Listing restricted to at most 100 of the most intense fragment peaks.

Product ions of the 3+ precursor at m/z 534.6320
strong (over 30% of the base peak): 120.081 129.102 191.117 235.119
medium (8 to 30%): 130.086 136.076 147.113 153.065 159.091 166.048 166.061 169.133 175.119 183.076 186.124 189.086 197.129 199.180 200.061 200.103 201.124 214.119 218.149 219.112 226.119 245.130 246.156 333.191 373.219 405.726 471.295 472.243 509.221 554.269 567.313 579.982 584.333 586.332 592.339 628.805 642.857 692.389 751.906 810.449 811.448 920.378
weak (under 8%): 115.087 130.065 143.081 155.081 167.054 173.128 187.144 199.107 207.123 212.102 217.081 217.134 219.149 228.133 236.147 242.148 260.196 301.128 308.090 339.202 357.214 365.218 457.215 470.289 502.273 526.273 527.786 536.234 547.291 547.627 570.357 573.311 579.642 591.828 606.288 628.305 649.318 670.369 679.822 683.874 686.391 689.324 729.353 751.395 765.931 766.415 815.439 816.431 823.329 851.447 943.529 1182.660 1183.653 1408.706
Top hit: AFVNVQKELAHFAK [99%]
PTMs: none
Elemental formula: C75H116N20O19
Calculated mass: 1600.8726 Da
Error: +1.0 ppm
Share of listed intensity explained: 35%
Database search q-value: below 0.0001
From protein: Ribosomal biogenesis factor (RBIS, Q8N0T1)
Position in protein: 53-66
Taxon: Homo sapiens
Precursor neutral mass: 1600.874 Da
Annotated peaks: 147.113: y1+, 218.149: y2+, 365.218: y3+, 502.273: y4+, 573.311: y5+, 686.391: y6+, 815.439: y7+, 943.529: y8+, 642.857: y11++, 692.389: y12++, 765.931: y13++, 219.112: b2+, 129.102: y1-H2O+, 130.086: y1-NH3+, 201.124: y2-NH3+, 527.786: y9-NH3++, 683.874: b12-H2O++, 191.117: a2+, 120.081: Imm-F

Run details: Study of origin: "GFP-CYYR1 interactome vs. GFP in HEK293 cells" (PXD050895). Species: Homo sapiens. Conditions of this sample: strain: HEK293; material: cell lysate; extract: GFP-Trap affinity pull-down. The peptides result from digestion with trypsin. Peptides were fragmented with HCD and the spectra were recorded on Q Exactive HF-X.